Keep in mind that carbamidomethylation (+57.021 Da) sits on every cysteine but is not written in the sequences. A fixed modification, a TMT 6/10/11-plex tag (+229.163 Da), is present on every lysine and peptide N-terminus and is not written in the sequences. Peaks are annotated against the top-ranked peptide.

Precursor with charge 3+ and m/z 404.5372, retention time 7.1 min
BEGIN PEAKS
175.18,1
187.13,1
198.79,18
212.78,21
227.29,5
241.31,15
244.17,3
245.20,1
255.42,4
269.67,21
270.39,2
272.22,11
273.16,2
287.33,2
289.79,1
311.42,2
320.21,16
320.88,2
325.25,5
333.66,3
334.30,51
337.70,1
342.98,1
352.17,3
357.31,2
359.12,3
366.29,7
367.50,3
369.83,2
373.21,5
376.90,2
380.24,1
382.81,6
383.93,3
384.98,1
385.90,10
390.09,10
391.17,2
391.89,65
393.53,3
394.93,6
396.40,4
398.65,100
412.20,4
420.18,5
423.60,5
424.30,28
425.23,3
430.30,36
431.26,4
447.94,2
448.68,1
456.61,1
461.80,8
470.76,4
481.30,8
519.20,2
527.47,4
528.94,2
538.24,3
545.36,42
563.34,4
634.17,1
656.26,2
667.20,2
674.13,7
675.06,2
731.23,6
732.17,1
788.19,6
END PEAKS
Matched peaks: {"y2": 272.22, "y3": 373.21, "y4": 430.30, "y5": 545.36, "y7²⁺": 366.29, "b1": 287.33, "b2": 424.30, "b2²⁺": 212.78, "b3": 481.30, "b3²⁺": 241.31, "b4": 538.24, "b4²⁺": 269.67, "b5²⁺": 334.30, "b6²⁺": 391.89, "b7²⁺": 420.18, "b8²⁺": 470.76, "y8-H2O²⁺": 385.90, "prec-H2O³⁺": 398.65, "b2+i": 425.23, "y4+i": 431.26}
Best hit: GHGGEDGTPR
Confidence: 0.99
Molecular formula: C46[13C]4H79N16[15N]O18 | Calculated monoisotopic mass: 1210.5894 Da | Error: +0.3 ppm | Bonds covered: 8 of 9 | Precursor neutral mass: 1210.590 Da | Stretches of unproven order: P9-R10

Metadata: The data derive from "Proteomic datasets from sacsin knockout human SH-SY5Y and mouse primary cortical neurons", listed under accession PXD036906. Taxonomy: Mus musculus. The digesting enzyme was trypsin. The experiment used CID for fragmentation. Expect fragment mass errors of up to 0.5 m/z.